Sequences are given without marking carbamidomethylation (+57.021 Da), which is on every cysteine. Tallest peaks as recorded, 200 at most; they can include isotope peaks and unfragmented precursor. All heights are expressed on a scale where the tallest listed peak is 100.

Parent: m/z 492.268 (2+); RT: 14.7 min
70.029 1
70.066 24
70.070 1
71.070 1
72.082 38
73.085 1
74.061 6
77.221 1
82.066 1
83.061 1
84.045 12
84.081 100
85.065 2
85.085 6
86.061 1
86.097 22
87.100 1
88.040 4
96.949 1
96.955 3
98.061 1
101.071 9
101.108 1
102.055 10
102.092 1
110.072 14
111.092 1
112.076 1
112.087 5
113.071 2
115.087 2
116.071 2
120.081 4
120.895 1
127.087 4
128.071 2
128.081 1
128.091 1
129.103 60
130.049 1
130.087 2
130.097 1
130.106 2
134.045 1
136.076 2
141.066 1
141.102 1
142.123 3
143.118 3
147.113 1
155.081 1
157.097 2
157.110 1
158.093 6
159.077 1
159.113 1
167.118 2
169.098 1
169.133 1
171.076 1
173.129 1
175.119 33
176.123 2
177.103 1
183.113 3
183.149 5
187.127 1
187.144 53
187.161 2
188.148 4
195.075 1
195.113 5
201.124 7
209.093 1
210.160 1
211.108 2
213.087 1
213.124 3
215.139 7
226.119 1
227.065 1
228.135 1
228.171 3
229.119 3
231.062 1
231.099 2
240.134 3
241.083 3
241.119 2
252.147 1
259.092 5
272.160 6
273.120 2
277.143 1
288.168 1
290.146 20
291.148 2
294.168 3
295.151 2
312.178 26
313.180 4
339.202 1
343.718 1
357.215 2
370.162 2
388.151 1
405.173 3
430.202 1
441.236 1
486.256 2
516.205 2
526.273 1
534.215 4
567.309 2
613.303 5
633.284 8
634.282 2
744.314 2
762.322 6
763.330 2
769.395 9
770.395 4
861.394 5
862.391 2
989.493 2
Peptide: TIGVSVDHR
Confidence: 99%
Mods: none; Calculated monoisotopic mass: 982.5196 Da; Share of listed intensity explained: 38%; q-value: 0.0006; Precursor neutral mass: 982.521 Da; Order not fixed by the main ion series: T1-I2, V6-D7
Explained peaks: imm(V) 72.082 | imm(V) isotope 73.085 | a1 74.061 | imm(L/I) 86.097 | imm(L/I) isotope 87.100 | imm(D) 88.040 | imm(H) 110.072 | imm(R-NH3) 112.087 | y1-H2O 157.110 | y1-NH3 158.093 | y1 175.119 | y1 isotope 176.123 | a2 187.144 | a2 isotope 188.148 | b2 215.139 | b3 272.160 | y2-H2O 294.168 | y2-NH3 295.151 | y2 312.178 | y2 isotope 313.180 | int(IGVS) 357.215 | y4 526.273 | y5 613.303 | y7 769.395 | y7 isotope 770.395
Probable co-eluting peptide: KEEVKVEVEDDR [z=3] - y2 290.146 | y3 405.173 | b4 486.256 | y4 534.215 | y5 633.284 | y6 762.322 | y7 861.394 | y8 989.493

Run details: The digesting enzyme was trypsin. Note that fragmentation was by HCD.